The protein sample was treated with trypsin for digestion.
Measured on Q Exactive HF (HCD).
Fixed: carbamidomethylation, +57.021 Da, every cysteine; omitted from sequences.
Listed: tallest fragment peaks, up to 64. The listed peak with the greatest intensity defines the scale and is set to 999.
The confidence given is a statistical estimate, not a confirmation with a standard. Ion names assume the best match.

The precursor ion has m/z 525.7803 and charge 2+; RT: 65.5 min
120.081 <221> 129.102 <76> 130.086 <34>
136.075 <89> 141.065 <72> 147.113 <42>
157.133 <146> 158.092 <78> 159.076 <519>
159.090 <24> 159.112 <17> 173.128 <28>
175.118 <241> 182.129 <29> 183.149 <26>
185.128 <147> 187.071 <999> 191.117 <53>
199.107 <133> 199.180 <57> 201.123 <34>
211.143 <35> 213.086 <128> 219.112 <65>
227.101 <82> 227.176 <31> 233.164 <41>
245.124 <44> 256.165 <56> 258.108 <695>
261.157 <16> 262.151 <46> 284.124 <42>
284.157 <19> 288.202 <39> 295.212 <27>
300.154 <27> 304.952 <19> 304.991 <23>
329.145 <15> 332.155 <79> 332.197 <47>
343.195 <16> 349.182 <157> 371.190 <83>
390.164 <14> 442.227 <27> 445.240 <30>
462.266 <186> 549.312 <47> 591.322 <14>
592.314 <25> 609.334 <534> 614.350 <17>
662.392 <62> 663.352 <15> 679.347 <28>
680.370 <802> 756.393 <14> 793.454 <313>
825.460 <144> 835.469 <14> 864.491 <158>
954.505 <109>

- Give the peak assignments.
  187.071 b2 | 680.370 y6 | 258.108 b3 | 609.334 y5 | 159.076 a2 | 793.454 y7 | 175.118 y1 | 120.081 Imm-F | 462.266 y4 | 864.491 y8 | 349.182 y3 | 185.128 int. AL | 157.133 int. AL-CO | 371.190 b4 | 332.155 y3-NH3 | 158.092 y1-NH3 | 219.112 int. AF | 256.165 int. AAL | 191.117 int. AF-CO | 332.197 int. LAF | 262.151 y2 | 245.124 y2-NH3 | 233.164 int. FL-CO | 201.123 int. LS | 445.240 y4-NH3 | 173.128 int. LS-CO | 442.227 b5 | 261.157 int. FL | 343.195 a4 | 591.322 y5-H2O

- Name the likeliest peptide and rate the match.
  DAALAFLSSR
Match confidence: confident
Could also be: none